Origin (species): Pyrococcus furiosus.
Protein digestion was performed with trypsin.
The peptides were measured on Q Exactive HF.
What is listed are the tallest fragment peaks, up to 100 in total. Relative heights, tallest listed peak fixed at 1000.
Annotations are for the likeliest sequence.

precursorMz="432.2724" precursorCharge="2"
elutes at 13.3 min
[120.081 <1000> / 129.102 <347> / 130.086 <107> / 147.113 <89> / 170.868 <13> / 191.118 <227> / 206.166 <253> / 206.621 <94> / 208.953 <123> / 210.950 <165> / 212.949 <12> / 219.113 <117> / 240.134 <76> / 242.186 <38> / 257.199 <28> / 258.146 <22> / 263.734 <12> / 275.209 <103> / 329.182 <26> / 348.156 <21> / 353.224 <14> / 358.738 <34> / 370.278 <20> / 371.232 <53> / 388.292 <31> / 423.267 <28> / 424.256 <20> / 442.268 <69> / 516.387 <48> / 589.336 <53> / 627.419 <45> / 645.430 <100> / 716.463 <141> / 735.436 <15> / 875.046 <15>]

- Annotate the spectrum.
  147.11 y1 +K; 275.21 y2 +K; 388.29 y3 +I; 516.39 y4 +K; 645.43 y5 +E; 716.46 y6 +A; 358.74 y6++; 219.11 b2 +FA; 348.16 b3 +E; 589.34 b5 +KI; 129.10 y1-H2O; 130.09 y1-NH3; 257.20 y2-H2O; 627.42 y5-H2O; 191.12 a2; 423.27 p-H2O++; 240.13 int EK-H2O; 242.19 int KI; 258.15 int EK; 329.18 int AEK; 371.23 int EKI; 442.27 int AEKI; 120.08 imm(F)

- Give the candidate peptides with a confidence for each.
  FAEKIKK
Confidence: 0.99

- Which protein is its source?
  DNA-directed RNA polymerase subunit Rpo1C (rpo1C, Q8U0M5), residues 216 to 222.

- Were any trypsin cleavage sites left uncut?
  2, located after K4 and K6.

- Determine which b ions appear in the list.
  b2, b3 and b5.

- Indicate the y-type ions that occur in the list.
  y1, y2, y3, y4, y5 and y6.